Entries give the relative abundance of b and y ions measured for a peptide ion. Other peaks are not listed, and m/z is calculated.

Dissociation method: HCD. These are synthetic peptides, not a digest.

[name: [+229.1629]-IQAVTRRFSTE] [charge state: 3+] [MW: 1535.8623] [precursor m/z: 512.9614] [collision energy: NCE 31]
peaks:
148.06 / 0.55 y1
249.11 / 0.36 y2
336.14 / 0.04 y3
343.25 / 0.11 b1
398.21 / 0.04 y6 2+
448.73 / 0.03 y7 2+
449.79 / 0.09 b6 2+
471.31 / 0.42 b2
527.84 / 0.17 b7 2+
533.79 / 0.08 y9 2+
542.35 / 1.00 b3
597.81 / 0.19 y10 2+
639.31 / 0.10 y5
641.42 / 0.13 b4
END

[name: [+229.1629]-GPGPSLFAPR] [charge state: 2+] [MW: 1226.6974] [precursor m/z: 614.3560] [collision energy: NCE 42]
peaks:
175.12 / 0.48 y1
272.17 / 0.59 y2
287.19 / 0.75 b1
343.21 / 0.24 y3
384.24 / 0.08 b2
394.23 / 0.05 y7 2+
441.27 / 0.49 b3
471.26 / 0.04 y9 2+
490.28 / 0.23 y4
603.36 / 0.15 y5
625.35 / 0.85 b5
690.39 / 0.08 y6
738.43 / 1.00 b6
787.45 / 0.19 y7
844.47 / 0.16 y8
885.50 / 0.59 b7
941.52 / 0.48 y9
956.54 / 0.22 b8
END

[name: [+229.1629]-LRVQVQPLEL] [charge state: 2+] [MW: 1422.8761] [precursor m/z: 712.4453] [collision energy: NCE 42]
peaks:
132.10 / 0.05 y1
261.14 / 0.03 y2
343.25 / 0.03 b1
374.23 / 0.01 y3
413.28 / 0.11 b5 2+
471.28 / 0.04 y4
477.31 / 1.00 b6 2+
499.36 / 0.06 b2
525.83 / 0.41 b7 2+
582.38 / 0.14 b8 2+
598.42 / 0.06 b3
646.90 / 0.05 b9 2+
726.48 / 0.09 b4
825.55 / 0.15 b5
953.61 / 0.27 b6
1163.75 / 0.01 b8
END

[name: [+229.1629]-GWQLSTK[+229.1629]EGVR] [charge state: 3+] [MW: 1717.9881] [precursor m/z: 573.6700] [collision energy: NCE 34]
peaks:
175.12 / 1.00 y1
287.19 / 0.13 b1
331.21 / 0.91 y3
409.26 / 0.04 y5 2+
459.78 / 0.09 y6 2+
460.25 / 0.04 y4
473.27 / 0.22 b2
503.30 / 0.13 y7 2+
559.84 / 0.22 y8 2+
601.33 / 0.48 b3
623.87 / 0.17 y9 2+
630.38 / 0.30 b7 2+
694.90 / 0.70 b8 2+
714.41 / 0.13 b4
716.91 / 0.13 y10 2+
723.41 / 0.43 b9 2+
772.95 / 0.48 b10 2+
801.45 / 0.04 b5
END